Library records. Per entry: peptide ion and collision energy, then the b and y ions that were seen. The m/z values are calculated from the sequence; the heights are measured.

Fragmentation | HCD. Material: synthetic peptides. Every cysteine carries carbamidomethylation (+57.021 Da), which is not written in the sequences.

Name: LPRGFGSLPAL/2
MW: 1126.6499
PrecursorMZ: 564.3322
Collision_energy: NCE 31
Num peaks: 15
132.102 50 y1
203.139 60 y2
211.144 10 b2
300.192 759 y3
358.198 20 b7(2+)
367.245 10 b3
413.276 20 y4
414.740 20 b8(2+)
463.266 50 b9(2+)
498.785 20 b10(2+)
628.357 20 b6
715.389 240 b7
828.473 999 b8
996.562 90 b10
1014.573 20 y10

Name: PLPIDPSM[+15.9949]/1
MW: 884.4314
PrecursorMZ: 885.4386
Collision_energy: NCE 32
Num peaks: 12
166.053 100 y1
211.144 290 b2
253.085 170 y2
308.197 130 b3
350.138 999 y3
421.281 60 b4
465.165 420 y4
536.308 270 b5
633.361 10 b6
675.302 549 y6
720.393 20 b7
788.386 40 y7

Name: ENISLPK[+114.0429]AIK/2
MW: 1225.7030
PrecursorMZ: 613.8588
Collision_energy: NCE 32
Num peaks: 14
147.113 60 y1
244.093 500 b2
260.197 20 y2
331.234 50 y3
335.716 40 y5(2+)
357.177 60 b3
392.258 20 y6(2+)
444.209 30 b4
557.293 10 b5
573.372 40 y4
670.425 999 y5
783.509 170 y6
870.541 529 y7
983.625 110 y8

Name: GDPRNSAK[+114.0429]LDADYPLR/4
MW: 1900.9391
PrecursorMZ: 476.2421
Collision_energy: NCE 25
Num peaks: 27
173.056 150 b2
175.119 70 y1
193.132 250 y3(2+)
274.663 50 y4(2+)
288.203 100 y2
314.146 10 b6(2+)
349.664 50 b7(2+)
385.256 999 y3
452.216 10 b12(3+)
470.733 40 b8(2+)
481.751 10 y8(2+)
527.275 60 b9(2+)
548.319 220 y4
577.304 460 y14(3+)
584.789 60 b10(2+)
602.820 90 y9(2+)
620.307 40 b11(2+)
627.284 20 b6
638.338 20 y10(2+)
663.346 110 y5
677.821 360 b12(2+)
698.322 40 b7
734.383 90 y6
759.353 30 b13(2+)
849.410 120 y7
940.460 20 b8
962.494 40 y8

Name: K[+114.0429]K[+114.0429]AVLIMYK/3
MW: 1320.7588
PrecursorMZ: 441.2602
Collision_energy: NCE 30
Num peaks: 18
147.113 360 y1
243.145 40 b2(2+)
277.654 60 y4(2+)
278.664 30 b3(2+)
310.176 769 y2
328.198 40 b4(2+)
334.196 20 y5(2+)
384.740 40 b5(2+)
441.217 999 y3
485.283 150 b2
554.301 789 y4
556.320 410 b3
655.389 320 b4
667.385 719 y5
766.453 130 y6
768.473 190 b5
837.490 100 y7
881.557 20 b6

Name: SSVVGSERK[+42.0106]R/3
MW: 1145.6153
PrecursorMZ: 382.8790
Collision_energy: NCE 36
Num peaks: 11
175.071 190 b2
175.119 230 y1
251.166 160 y3(2+)
345.224 100 y2
359.204 40 y5(2+)
387.714 490 y6(2+)
437.249 999 y7(2+)
486.783 440 y8(2+)
530.299 190 y9(2+)
717.400 120 y5
774.422 70 y6

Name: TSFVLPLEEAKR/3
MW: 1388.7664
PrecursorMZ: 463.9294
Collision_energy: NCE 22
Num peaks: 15
189.087 290 b2
336.155 50 b3
421.740 519 y7(2+)
435.224 30 b4
478.282 539 y8(2+)
503.294 20 y4
527.816 430 y9(2+)
548.308 20 b5
601.351 999 y10(2+)
632.336 40 y5
644.867 210 y11(2+)
645.361 150 b6
745.420 20 y6
842.473 250 y7
955.557 50 y8

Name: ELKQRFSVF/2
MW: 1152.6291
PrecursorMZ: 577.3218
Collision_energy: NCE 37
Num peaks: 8
166.086 779 y1
265.155 100 y2
456.259 240 y7(2+)
655.356 370 y5
783.415 909 y6
889.489 180 b7
911.510 999 y7
988.557 100 b8